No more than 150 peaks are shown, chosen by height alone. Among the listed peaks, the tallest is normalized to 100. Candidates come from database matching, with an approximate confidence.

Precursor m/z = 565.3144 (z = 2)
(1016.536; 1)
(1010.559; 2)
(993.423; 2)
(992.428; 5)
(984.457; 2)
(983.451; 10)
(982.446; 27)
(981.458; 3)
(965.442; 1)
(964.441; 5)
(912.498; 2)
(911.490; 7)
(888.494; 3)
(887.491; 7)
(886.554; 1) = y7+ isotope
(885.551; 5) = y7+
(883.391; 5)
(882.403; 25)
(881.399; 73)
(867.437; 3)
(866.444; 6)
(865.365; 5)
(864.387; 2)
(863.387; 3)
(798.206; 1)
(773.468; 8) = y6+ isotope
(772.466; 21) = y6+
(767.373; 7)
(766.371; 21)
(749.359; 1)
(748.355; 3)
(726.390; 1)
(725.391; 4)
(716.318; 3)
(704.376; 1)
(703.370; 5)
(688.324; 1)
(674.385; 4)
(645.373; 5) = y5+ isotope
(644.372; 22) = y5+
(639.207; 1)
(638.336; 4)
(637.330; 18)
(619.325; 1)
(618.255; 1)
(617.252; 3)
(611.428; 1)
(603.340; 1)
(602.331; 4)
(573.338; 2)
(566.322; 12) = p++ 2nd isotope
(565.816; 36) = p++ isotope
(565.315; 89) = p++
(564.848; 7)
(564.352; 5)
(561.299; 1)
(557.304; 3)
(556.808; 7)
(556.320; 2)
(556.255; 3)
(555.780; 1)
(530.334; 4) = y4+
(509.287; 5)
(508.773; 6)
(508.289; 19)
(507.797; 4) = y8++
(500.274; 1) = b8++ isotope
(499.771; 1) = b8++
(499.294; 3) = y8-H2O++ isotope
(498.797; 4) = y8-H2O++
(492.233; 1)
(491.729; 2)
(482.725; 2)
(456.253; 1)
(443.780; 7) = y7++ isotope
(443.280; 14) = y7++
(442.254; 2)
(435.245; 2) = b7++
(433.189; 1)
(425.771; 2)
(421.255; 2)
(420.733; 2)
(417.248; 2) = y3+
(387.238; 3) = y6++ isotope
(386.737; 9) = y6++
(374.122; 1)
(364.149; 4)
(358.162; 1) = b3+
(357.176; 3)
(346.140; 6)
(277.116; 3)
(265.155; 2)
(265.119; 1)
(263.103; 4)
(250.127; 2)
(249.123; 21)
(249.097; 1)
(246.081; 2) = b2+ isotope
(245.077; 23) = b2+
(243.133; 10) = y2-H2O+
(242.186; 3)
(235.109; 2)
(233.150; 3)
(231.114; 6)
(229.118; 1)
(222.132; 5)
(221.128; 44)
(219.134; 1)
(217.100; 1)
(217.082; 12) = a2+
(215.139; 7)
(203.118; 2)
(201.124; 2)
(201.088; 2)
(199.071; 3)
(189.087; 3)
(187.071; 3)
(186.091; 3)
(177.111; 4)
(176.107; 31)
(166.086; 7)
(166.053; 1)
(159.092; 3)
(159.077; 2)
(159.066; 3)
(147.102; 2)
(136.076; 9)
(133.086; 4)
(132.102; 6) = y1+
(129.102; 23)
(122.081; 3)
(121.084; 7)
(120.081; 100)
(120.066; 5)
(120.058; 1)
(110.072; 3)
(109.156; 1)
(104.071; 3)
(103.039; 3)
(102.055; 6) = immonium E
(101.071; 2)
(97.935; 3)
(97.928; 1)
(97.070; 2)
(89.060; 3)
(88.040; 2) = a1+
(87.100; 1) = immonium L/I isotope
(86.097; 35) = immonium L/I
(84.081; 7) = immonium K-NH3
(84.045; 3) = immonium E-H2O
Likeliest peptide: DEIKNLREL - fairly confident
Mods: none | Elemental formula: C48H84N14O17 | Calculated monoisotopic mass: 1128.6139 Da | Precursor mass error: +0.3 ppm | Explained intensity: 33% | Precursor neutral mass: 1128.614 Da | Order not shown by the fragments: none

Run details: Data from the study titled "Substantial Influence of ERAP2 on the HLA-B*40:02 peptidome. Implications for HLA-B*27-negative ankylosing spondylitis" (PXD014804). The sample was sourced from Homo sapiens. The sample: strain: HMy2.C1R transfected with HLA-B*40:02; material: B lymphoblastoid cells; extract: HLA class I-bound peptides (W6/32 immunoaffinity, acid elution). No protease was used to prepare these peptides. How were the spectra acquired? On Q Exactive, using HCD.